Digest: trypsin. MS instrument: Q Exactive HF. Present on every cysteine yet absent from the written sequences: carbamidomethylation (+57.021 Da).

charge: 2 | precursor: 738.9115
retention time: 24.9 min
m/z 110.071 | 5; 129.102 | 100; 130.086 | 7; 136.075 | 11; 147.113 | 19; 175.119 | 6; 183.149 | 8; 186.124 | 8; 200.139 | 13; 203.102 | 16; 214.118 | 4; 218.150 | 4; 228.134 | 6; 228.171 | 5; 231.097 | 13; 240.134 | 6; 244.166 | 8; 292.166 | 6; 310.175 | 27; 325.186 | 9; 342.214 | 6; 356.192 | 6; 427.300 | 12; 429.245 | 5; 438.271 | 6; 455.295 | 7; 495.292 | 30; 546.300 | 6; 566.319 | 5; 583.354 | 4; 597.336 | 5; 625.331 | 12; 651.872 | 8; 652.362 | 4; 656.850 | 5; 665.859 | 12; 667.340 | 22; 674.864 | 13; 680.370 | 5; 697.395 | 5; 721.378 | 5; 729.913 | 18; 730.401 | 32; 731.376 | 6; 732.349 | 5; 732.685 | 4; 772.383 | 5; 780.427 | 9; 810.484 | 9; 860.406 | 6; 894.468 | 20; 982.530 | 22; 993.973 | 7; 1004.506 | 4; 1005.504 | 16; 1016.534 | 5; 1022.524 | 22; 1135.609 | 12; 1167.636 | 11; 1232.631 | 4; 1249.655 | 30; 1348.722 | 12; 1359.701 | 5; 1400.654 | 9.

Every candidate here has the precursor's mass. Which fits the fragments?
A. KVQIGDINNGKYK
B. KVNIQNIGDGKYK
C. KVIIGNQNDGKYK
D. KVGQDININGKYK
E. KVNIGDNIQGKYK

Option B.

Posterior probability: 99%
Matched peaks: y1-H2O = 129.102, y1-NH3 = 130.086, immonium Y = 136.075, y1 = 147.113, int. GK = 186.124, int. NI-CO = 200.139, int. VN = 214.118, int. NI = 228.134, b2 = 228.171, y2-H2O = 292.166, y2 = 310.175, b3-NH3 = 325.186, b3 = 342.214, int. NIQ = 356.192, a4 = 427.300, y3 = 438.271, b4 = 455.295, y4 = 495.292, b5 = 583.354, y11++ = 625.331, b12-H2O++ = 656.850, b12++ = 665.859, y6 = 667.340, y12++ = 674.864, b6-NH3 = 680.370, b6 = 697.395, parent-H2O++ = 729.913, parent-NH3++ = 730.401, y7 = 780.427, b7 = 810.484, y8 = 894.468, b9 = 982.530, y9-H2O = 1004.506, y9-NH3 = 1005.504, y9 = 1022.524, y10 = 1135.609, b11 = 1167.636, y11-NH3 = 1232.631, y11 = 1249.655, y12 = 1348.722